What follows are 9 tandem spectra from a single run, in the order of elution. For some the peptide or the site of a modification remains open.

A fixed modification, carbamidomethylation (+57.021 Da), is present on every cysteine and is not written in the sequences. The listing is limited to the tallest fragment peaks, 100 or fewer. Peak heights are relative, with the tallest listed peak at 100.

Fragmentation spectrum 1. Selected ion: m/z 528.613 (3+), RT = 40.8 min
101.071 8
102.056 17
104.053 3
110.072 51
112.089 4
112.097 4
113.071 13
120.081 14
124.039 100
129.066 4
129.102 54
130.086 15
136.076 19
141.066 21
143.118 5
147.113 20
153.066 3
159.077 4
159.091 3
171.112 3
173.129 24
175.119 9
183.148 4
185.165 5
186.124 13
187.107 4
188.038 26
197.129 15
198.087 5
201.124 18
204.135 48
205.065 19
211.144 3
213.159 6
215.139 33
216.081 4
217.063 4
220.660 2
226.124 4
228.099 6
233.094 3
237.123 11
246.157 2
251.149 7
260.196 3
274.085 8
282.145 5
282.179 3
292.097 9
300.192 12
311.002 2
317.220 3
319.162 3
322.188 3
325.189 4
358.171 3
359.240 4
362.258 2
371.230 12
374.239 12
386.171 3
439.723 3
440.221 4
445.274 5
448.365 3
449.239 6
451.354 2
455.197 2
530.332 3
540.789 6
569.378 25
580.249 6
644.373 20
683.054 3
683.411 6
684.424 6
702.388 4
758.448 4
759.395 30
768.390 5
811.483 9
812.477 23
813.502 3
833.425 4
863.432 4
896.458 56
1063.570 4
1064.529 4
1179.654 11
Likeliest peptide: GM[+15.9949]SLVALHN[+0.9840]GGGVGIGK
Certainty: near certain, 99%
Alternatives: none in contention
Calculated mass: 1582.8137 Da
Bond coverage: 12 of 16
Protein match: Urocanate hydratase (hutU, S5ZXF6)
Precursor neutral mass: 1582.817 Da
Annotation: 104.053 (imm M); 110.072 (imm H); 129.102 (y1-H2O); 130.086 (y1-NH3); 141.066 (b2-CH4SO); 147.113 (y1); 186.124 (y2-H2O); 187.107 (y2-NH3); 204.135 (y2); 205.065 (b2); 228.099 (b3-CH4SO); 274.085 (b3-H2O); 292.097 (b3); 300.192 (y3-NH3); 317.220 (y3); 322.188 (ALH internal); 371.230 (SLVA internal); 374.239 (y4); 440.221 (y10-NH3++); 530.332 (y6); 540.789 (y12++); 644.373 (y8); 759.395 (y9); 896.458 (y10); 1179.654 (y13)

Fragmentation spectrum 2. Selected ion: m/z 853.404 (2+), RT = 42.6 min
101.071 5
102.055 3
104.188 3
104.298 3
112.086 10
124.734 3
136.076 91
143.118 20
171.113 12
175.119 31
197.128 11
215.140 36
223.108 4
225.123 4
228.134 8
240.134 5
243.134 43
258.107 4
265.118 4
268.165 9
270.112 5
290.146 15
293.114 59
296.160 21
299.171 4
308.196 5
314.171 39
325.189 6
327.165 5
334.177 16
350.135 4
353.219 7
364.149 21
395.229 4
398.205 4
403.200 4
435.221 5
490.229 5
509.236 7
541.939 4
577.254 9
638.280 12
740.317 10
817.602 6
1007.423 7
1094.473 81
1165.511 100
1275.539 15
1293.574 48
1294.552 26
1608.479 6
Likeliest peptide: ELAVQASN[-17.0265]GIYSAEDR
Certainty: likely, 70%
Alternatives: none in contention
Precursor neutral mass: 1704.793 Da
Annotation: 101.071 (imm Q); 102.055 (a1); 112.086 (imm R-NH3); 136.076 (imm Y); 143.118 (AV-CO internal); 171.113 (AV internal); 175.119 (y1); 215.140 (a2); 225.123 (b2-H2O); 228.134 (VQ internal); 243.134 (b2); 290.146 (y2); 296.160 (b3-H2O); 299.171 (AVQ internal); 314.171 (b3); 334.177 (GIY internal); 395.229 (b4-H2O); 435.221 (IYSA internal); 490.229 (y4); 577.254 (y5); 638.280 (y12-H2O++); 740.317 (y6); 1094.473 (y10); 1165.511 (y11); 1293.574 (y12)

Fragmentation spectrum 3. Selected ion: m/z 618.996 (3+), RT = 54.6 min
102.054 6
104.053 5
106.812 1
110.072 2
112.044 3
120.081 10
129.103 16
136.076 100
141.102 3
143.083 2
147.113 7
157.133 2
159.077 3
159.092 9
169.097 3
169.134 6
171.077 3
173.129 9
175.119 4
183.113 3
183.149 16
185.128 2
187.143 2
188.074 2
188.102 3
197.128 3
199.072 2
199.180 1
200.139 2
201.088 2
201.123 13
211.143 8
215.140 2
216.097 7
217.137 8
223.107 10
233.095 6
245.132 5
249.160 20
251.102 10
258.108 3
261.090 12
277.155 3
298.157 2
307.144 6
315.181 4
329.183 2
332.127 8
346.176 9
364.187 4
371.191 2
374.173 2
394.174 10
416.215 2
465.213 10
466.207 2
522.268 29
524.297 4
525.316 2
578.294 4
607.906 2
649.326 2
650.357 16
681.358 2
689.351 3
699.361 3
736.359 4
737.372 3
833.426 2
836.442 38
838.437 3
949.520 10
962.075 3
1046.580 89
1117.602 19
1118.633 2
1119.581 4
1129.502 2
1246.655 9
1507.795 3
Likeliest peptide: LSYIMEAPIWKPSYR picked at isotope +1
Certainty: near certain, 99%
Alternatives: none in contention
Calculated mass: 1852.9546 Da
Bond coverage: 11 of 14
Protein match: DUF4139 domain-containing protein (TPE_0016, S6A7Q9)
Precursor neutral mass: 1853.966 Da (M+1 peak)
Annotation: 102.054 (imm E); 104.053 (imm M); 136.076 (imm Y); 141.102 (AP-CO internal); 159.092 (imm W); 169.097 (AP internal); 173.129 (a2); 175.119 (y1); 183.113 (b2-H2O); 183.149 (PI-CO internal); 201.088 (EA internal); 201.123 (b2); 211.143 (PI internal); 217.137 (IM-CO internal); 223.107 (SY-CO internal); 233.095 (ME-CO internal); 245.132 (IM internal); 249.160 (YI-CO internal); 251.102 (SY internal); 261.090 (ME internal); 277.155 (YI internal); 315.181 (WK internal); 332.127 (MEA internal); 346.176 (b3-H2O); 364.187 (b3); 374.173 (IME internal); 522.268 (y4); 525.316 (PIWK internal); 650.357 (y5); 689.351 (y11++); 737.372 (y12-NH3++); 836.442 (y6); 949.520 (y7); 1046.580 (y8); 1117.602 (y9); 1246.655 (y10)

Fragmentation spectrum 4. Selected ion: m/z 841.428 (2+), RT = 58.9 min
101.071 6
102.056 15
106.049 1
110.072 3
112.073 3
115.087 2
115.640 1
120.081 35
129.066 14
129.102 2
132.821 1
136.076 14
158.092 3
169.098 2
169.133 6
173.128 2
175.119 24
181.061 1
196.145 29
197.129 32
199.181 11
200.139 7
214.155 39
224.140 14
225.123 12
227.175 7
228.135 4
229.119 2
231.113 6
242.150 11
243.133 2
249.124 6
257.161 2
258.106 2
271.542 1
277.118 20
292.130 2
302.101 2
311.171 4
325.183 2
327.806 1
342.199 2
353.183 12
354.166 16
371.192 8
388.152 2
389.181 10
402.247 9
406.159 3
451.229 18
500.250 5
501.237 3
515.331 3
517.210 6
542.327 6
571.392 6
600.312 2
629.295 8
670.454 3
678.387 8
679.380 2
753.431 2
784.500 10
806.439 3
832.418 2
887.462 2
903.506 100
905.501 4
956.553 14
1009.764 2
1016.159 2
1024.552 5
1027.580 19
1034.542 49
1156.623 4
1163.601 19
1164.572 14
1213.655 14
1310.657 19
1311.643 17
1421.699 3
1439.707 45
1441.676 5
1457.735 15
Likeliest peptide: QIEFEMPQYIGAVR picked at isotope +1
Certainty: near certain, 99%
Alternatives: none in contention
Calculated mass: 1679.8341 Da
Bond coverage: 9 of 13
Protein match: Alpha-2-macroglobulin domain-containing protein (TPE_2584, S6A540)
Precursor neutral mass: 1680.841 Da (M+1 peak)
Annotation: 101.071 (a1); 102.056 (imm E); 120.081 (imm F); 129.066 (GA internal); 136.076 (imm Y); 158.092 (y1-NH3); 175.119 (y1); 214.155 (a2); 224.140 (b2-H2O); 225.123 (b2-NH3); 228.135 (GAV internal); 242.150 (b2); 243.133 (IE internal); 249.124 (EF-CO internal); 257.161 (y2-NH3); 277.118 (EF internal); 292.130 (QY internal); 353.183 (b3-H2O); 354.166 (b3-NH3); 371.192 (b3); 388.152 (EFE-H2O internal); 389.181 (PQY internal); 402.247 (y4); 406.159 (EFE internal); 500.250 (b4-H2O); 501.237 (b4-NH3); 515.331 (y5); 629.295 (b5-H2O); 678.387 (y6); 832.418 (precursor-NH3++); 903.506 (y8); 1034.542 (y9); 1163.601 (y10); 1310.657 (y11); 1421.699 (y12-H2O); 1439.707 (y12)

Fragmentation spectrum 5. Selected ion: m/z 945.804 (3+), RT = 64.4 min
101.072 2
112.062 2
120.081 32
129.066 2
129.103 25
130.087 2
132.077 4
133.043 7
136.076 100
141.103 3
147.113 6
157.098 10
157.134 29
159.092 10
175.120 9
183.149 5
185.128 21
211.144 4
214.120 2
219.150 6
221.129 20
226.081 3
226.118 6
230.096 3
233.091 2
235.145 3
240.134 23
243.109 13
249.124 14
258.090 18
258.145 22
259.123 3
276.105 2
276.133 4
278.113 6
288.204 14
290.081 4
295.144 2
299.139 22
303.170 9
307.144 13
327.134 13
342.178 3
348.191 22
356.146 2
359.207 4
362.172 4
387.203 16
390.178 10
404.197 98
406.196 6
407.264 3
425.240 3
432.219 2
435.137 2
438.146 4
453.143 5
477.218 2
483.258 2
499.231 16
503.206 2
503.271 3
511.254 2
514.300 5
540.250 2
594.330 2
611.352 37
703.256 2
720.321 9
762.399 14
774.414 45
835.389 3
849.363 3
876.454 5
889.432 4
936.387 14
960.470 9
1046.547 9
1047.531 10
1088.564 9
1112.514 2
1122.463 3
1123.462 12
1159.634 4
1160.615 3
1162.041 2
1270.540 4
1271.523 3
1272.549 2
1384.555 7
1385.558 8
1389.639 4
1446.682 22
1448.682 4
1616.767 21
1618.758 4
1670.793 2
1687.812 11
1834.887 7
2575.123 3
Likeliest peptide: AIYYVNQFFAGIGGEDKADYPPEIR picked at isotope +2
Certainty: near certain, 98%
Alternatives: none in contention
Calculated mass: 2832.3759 Da
Bond coverage: 16 of 24
Protein match: Betaine reductase complex component B subunitgamma (TPE_0062, S5ZRD6)
Precursor neutral mass: 2834.390 Da (M+2 peak)
Annotation: 101.072 (imm Q); 120.081 (imm F); 129.066 (AG internal); 136.076 (imm Y); 157.134 (a2); 175.120 (y1); 185.128 (b2); 214.120 (VN internal); 243.109 (NQ internal); 276.133 (QF internal); 288.204 (y2); 295.144 (FF internal); 299.139 (YY-CO internal); 327.134 (YY internal); 342.178 (VNQ internal); 348.191 (b3); 390.178 (NQF internal); 483.258 (a4); 511.254 (b4); 514.300 (y4); 594.330 (y5-NH3); 611.352 (y5); 774.414 (y6); 835.389 (b7-NH3); 889.432 (y7); 960.470 (y8); 1088.564 (y9); 1389.639 (y12); 1446.682 (y13); 1616.767 (y15); 1670.793 (y16-NH3); 1687.812 (y16); 1834.887 (y17)

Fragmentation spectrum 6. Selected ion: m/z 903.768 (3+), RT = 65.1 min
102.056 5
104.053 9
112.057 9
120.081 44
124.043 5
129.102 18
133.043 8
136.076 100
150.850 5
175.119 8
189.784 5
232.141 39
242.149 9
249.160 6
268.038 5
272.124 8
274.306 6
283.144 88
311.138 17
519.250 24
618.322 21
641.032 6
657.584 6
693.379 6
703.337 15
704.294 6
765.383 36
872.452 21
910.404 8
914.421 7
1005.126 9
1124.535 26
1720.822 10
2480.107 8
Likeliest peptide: YFMN[+0.9840]GVYIENKEDNLIFVATDGR
Certainty: likely, 70%
Alternatives: YFMNGVYIENKEDN[+0.9840]LIFVATDGR [long shot, 10%]; YFMNGVYIEN[+0.9840]KEDNLIFVATDGR [long shot, 10%]
Protein match: Beta sliding clamp (dnaN, S5ZL25)
Precursor neutral mass: 2708.282 Da
Annotation for the leading candidate: 102.056 (imm E); 104.053 (imm M); 120.081 (imm F); 136.076 (imm Y); 175.119 (y1); 232.141 (y2); 272.124 (N[+0.9840]GV internal); 283.144 (a2); 311.138 (b2); 519.250 (y5); 618.322 (y6); 765.383 (y7); 1720.822 (y15)

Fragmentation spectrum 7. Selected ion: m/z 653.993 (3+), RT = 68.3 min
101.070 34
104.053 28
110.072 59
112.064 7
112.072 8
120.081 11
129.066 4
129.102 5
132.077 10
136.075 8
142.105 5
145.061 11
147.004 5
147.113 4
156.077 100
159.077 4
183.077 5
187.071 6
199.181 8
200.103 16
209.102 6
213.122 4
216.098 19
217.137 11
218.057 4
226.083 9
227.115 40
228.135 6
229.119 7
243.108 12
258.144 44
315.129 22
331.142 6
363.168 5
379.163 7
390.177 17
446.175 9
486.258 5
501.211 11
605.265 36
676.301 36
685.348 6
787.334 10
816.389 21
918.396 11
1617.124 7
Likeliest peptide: SGLLDAQMILNQASQYAH
Certainty: near certain, 99%
Alternatives: none in contention
Calculated mass: 1958.9520 Da
Bond coverage: 11 of 17
Protein match: Peptidyl-prolyl cis-trans isomerase (TPE_0172, S5ZXD8)
Precursor neutral mass: 1958.957 Da
Annotation: 101.070 (imm Q); 104.053 (imm M); 110.072 (imm H); 136.075 (imm Y); 145.061 (b2); 156.077 (y1); 159.077 (AS internal); 187.071 (DA internal); 200.103 (AQ internal); 209.102 (y2-H2O); 216.098 (SQ internal); 227.115 (y2); 228.135 (LN internal); 229.119 (LD internal); 243.108 (NQ internal); 258.144 (b3); 315.129 (DAQ internal); 331.142 (AQM internal); 379.163 (SQY internal); 390.177 (y3); 486.258 (b5); 501.211 (y4-NH3); 605.265 (y5); 676.301 (y6); 685.348 (b7); 787.334 (y7-NH3); 816.389 (b8); 918.396 (y8)

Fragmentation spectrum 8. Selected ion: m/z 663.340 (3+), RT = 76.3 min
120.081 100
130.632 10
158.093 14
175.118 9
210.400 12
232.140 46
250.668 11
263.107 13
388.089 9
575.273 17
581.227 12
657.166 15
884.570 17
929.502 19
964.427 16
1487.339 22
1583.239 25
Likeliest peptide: AHQDVFNVFLQILDDGR picked at isotope +1
Certainty: very likely, 85%
Alternatives: none in contention
Calculated mass: 1985.9959 Da
Bond coverage: 4 of 16
Protein match: Chaperone protein ClpB (clpB, S6A8C1)
Precursor neutral mass: 1986.998 Da (M+1 peak)
Annotation: 120.081 (imm F); 158.093 (y1-NH3); 175.118 (y1); 232.140 (y2); 575.273 (y5); 929.502 (y8)

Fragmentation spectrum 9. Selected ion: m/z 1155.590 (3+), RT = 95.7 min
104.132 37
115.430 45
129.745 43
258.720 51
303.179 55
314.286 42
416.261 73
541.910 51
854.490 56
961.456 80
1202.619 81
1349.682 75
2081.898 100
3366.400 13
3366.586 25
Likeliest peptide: GLNQASTNAQNGISFIQVAEAFLQETTDVIQR picked at isotope +1
Certainty: toss-up, 55%
Alternatives: none in contention
Precursor neutral mass: 3463.748 Da (M+1 peak)
Annotation: 303.179 (y2); 416.261 (y3); 1202.619 (y10); 1349.682 (y11)

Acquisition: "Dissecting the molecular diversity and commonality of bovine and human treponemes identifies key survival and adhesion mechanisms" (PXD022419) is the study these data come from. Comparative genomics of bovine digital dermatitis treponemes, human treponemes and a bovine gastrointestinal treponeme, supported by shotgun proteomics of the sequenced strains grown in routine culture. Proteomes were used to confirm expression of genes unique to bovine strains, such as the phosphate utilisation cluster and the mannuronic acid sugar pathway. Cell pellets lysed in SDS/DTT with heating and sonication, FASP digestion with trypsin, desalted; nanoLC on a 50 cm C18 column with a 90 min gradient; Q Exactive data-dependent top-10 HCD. Recorded for this sample: organism: Treponema pedis; material: cell pellet. The digesting enzyme was trypsin. The mass spectrometer was Q Exactive.